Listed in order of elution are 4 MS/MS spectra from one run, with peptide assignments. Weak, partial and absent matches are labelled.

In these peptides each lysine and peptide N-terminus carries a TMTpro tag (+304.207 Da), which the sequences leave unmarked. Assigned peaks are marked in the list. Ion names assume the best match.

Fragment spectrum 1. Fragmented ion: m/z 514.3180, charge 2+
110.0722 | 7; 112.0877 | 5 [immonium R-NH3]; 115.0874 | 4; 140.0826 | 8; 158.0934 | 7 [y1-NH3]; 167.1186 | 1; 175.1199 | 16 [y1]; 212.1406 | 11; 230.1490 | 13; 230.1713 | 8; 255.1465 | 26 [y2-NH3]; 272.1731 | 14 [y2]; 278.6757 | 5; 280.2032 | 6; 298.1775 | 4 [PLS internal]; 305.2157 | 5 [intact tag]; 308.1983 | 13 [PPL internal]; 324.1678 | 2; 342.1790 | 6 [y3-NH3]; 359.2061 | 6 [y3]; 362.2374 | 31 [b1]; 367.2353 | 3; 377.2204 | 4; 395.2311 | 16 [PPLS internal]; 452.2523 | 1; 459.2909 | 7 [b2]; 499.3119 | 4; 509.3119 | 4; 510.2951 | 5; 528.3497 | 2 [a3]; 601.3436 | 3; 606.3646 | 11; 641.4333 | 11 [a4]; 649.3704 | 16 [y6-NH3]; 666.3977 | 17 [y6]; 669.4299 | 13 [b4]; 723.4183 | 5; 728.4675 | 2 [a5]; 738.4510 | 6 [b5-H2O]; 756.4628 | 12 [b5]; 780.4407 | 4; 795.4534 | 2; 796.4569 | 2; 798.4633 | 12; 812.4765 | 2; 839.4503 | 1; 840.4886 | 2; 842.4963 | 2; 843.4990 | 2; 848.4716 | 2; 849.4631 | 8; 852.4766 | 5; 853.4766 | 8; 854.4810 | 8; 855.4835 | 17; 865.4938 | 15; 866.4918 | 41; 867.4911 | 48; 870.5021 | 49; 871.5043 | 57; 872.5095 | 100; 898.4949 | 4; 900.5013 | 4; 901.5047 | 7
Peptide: GPPLSPR
Chance of being right: 0.75

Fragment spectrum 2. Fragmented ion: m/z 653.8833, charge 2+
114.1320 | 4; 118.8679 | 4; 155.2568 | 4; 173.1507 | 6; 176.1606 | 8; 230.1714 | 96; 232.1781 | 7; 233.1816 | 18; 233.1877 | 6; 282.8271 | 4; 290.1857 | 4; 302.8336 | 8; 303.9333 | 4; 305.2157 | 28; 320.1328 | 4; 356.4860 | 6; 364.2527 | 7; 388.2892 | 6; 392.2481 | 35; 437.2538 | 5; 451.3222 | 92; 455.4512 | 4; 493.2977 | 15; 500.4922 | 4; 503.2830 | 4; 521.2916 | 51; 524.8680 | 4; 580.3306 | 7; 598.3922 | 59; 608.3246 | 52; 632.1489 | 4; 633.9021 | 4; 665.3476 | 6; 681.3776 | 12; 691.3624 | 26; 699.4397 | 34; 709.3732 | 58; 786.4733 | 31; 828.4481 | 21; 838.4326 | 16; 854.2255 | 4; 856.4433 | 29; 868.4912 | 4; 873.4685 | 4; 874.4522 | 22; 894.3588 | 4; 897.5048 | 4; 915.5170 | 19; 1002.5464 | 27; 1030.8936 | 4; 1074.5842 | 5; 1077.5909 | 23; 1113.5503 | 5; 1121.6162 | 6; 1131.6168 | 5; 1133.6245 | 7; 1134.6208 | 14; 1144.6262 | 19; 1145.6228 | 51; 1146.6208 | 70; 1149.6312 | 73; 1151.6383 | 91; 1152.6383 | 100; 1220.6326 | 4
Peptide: unassigned

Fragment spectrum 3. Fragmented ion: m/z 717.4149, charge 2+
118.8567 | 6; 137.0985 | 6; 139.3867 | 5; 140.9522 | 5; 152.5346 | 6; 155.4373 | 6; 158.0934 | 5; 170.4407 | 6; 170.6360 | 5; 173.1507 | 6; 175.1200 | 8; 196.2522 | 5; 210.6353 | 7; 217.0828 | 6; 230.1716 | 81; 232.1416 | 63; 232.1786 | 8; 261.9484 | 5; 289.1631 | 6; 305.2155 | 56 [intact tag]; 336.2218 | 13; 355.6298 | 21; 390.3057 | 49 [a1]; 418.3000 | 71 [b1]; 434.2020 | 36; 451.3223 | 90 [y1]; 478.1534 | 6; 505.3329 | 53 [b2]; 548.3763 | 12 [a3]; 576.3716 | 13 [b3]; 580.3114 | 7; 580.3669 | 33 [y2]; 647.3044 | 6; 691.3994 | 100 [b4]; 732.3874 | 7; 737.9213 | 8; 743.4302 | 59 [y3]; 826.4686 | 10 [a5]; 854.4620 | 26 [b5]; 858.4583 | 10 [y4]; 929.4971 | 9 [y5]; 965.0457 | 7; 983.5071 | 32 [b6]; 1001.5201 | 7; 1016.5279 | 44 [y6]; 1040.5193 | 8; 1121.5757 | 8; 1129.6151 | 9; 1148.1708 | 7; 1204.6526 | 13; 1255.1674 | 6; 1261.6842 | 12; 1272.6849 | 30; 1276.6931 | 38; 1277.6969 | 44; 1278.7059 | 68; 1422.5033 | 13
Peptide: LSADYEK
Chance of being right: 0.90

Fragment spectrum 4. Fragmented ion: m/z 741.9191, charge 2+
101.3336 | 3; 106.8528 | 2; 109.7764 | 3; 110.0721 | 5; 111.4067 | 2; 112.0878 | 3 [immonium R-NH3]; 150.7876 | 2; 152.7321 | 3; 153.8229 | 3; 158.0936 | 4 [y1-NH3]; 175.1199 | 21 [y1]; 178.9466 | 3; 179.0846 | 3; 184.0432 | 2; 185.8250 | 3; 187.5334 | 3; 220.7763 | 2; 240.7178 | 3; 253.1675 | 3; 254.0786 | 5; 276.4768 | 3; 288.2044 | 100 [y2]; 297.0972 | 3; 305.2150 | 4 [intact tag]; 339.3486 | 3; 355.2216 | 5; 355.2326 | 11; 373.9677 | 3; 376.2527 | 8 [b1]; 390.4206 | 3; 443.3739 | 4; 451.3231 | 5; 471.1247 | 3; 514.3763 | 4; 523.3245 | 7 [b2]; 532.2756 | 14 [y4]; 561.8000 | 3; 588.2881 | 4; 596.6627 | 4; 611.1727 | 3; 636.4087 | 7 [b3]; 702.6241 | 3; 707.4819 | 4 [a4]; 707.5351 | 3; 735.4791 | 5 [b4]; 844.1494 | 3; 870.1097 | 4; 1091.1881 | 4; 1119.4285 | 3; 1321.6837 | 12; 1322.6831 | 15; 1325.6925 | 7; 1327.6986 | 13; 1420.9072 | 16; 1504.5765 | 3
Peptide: AFIVTDEDIR
Chance of being right: 0.75

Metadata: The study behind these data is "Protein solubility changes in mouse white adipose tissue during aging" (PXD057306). Taxon: Mus musculus. Sample details: run type: fraction series; material: white adipose tissue; fraction: basic pH reverse phase fraction 26. Enzyme used for proteolysis: trypsin. Fragmentation by HCD; spectra measured on Q Exactive HF.